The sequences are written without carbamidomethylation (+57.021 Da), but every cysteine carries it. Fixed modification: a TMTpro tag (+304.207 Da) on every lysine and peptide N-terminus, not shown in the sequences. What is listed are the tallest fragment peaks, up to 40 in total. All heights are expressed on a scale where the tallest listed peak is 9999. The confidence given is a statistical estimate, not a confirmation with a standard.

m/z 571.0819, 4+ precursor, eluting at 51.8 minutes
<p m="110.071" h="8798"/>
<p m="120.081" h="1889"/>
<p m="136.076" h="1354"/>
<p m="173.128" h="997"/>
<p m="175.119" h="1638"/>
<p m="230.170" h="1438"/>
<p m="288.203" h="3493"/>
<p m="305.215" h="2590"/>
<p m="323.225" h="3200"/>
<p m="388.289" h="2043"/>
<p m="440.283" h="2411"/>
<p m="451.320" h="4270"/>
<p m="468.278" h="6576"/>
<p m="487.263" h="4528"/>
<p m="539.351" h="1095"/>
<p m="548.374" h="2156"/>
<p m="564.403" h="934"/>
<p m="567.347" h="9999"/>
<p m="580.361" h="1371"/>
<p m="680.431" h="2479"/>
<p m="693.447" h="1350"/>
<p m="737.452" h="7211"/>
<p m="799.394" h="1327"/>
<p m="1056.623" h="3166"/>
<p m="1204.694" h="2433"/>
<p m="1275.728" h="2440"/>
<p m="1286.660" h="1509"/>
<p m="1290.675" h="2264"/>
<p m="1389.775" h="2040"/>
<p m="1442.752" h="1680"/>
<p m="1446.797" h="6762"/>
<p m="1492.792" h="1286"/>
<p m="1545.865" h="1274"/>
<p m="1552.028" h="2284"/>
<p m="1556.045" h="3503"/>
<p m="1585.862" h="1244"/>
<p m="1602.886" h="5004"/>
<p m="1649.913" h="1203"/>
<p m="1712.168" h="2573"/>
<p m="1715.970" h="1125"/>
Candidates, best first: {"YVIGVGNAFHKPQSR": "99%"}
Formula: C92[13C]14H167N25[15N]4O26
Precursor error: -0.1 ppm
Intensity explained: 47%
Backbone bonds with an ion: 7 of 14
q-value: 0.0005
Measured neutral mass: 2280.298 Da
Residues whose order the peaks leave open: V5-F9, H10-K11, P12-S14
Matched peaks: imm(H) = 110.071; imm(F) = 120.081; imm(Y) = 136.076; y1 = 175.119; tag ion = 305.215; a1 = 440.283; b1 = 468.278; y4 = 487.263; a2 = 539.351; b2 = 567.347; b3 = 680.431; b4 = 737.452; y6 = 1056.623

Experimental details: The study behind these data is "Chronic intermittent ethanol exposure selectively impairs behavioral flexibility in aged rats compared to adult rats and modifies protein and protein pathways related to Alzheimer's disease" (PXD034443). Sample origin: Rattus norvegicus. Sample details: material: hippocampus; time: young adult (8 weeks old at start); tmt mix: ethanol gavage and water gavage rats; fraction: 23. Protein cleavage by trypsin. Source instrument: Q Exactive HF.